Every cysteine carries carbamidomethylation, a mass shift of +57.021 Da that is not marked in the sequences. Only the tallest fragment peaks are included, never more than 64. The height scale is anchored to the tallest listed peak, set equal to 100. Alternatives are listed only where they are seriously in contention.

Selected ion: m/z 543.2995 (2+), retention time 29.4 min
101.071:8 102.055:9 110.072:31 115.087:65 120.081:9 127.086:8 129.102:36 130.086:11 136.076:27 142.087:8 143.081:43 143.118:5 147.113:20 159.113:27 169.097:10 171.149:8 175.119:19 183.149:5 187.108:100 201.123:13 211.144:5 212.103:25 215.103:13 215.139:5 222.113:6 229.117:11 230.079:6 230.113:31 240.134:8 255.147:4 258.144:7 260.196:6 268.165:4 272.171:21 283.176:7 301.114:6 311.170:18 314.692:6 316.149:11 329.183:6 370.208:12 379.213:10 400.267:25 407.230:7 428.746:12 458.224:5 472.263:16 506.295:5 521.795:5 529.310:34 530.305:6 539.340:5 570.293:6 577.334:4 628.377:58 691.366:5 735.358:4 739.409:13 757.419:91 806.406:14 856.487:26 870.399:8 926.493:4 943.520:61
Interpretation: (carb)-VSVEVEKPR
Assignment confidence: firm
Also possible: none in contention
Molecular formula: C46H80N14O16
Monoisotopic mass: 1084.5877 Da
Precursor mass error: -3.0 ppm
Protein: Ketohexokinase (KHK, P50053)
Position in protein: 168-176
Protein's organism: Homo sapiens
Measured neutral mass: 1084.584 Da
Stretches of unproven order: none
Ion assignments: {"y1": 175.119, "y2": 272.171, "y3": 400.267, "y4": 529.310, "y5": 628.377, "y5(2+)": 314.692, "y6": 757.419, "y6(2+)": 379.213, "y7": 856.487, "y7(2+)": 428.746, "y8": 943.520, "y8(2+)": 472.263, "b1": 143.081, "b2": 230.113, "b3": 329.183, "b4": 458.224, "y2-17": 255.147, "y6-18": 739.409, "y6-18(2+)": 370.208, "y8-17": 926.493, "b2-18": 212.103, "b3-18": 311.170, "a1": 115.087, "internal-SV-28": 159.113, "internal-SV-18": 169.097, "internal-SV": 187.108, "internal-VE-28": 201.123, "internal-VE": 229.117, "internal-EK-18": 240.134, "internal-EK": 258.144, "internal-SVE": 316.149, "immonium E": 102.055}

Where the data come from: The specimen is from Homo sapiens. The sample: material: liver tissue; method: LC-MS/MS, Q Exactive HF. Enzymatic digestion was performed using trypsin. Ions fragmented via HCD.